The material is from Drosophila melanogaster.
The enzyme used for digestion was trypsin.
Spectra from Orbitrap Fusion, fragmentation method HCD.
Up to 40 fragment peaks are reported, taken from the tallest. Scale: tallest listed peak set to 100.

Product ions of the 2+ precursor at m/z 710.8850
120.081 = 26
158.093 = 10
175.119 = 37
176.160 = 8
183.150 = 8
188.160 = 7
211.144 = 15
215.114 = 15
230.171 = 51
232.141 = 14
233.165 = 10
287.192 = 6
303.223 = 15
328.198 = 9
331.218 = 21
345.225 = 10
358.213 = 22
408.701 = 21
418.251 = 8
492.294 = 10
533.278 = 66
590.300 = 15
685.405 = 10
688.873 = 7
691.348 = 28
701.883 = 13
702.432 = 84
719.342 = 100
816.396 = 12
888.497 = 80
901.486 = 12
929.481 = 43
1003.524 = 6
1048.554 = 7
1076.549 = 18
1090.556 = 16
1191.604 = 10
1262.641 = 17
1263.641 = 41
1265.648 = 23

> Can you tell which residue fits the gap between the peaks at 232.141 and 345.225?
Difference 113.084, in line with leucine or isoleucine (L/I) (residue mass 113.084).

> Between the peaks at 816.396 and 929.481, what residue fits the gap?
The spacing comes out at 113.085. That corresponds to leucine or isoleucine (L/I), residue mass 113.084.

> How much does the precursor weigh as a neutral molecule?
Neutral mass = 2 × (m/z − 1.00728) = 1419.755 Da.

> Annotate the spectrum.
y1 +R	175.119
y2 +G	232.141
y3 +I	345.225
y4 +F	492.294
y6 +PL	702.432
y8 +GE	888.497
y9 +D	1003.524
y10 +S	1090.556
b1 +[+229.1629]-T	331.218
b2 +S	418.251
b3 +D	533.278
b4 +G	590.300
b5 +E	719.342
b6 +P	816.396
b7 +L	929.481
b8 +F	1076.549
y1-NH3	158.093
y2-NH3	215.114
y3-NH3	328.198
y6-NH3	685.405
a1	303.223
a5	691.348
a7	901.486
a8	1048.554
p-H2O^2	701.883
PL-CO internal	183.150
PL internal	211.144
PLF internal	358.213
F immonium	120.081
whole tag	230.171

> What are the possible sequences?
[+229.1629]-TSDGEPLFIGR (confidence 0.99)

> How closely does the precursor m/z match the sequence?
The calculated m/z is 710.8853, so the error is -0.4 ppm.

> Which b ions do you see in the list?
b1, b2, b3, b4, b5, b6, b7 and b8.

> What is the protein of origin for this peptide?
RE03883p (Dmel\CG13321, Q7JZZ3), residues 237 to 247.

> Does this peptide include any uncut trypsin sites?
Count: 0.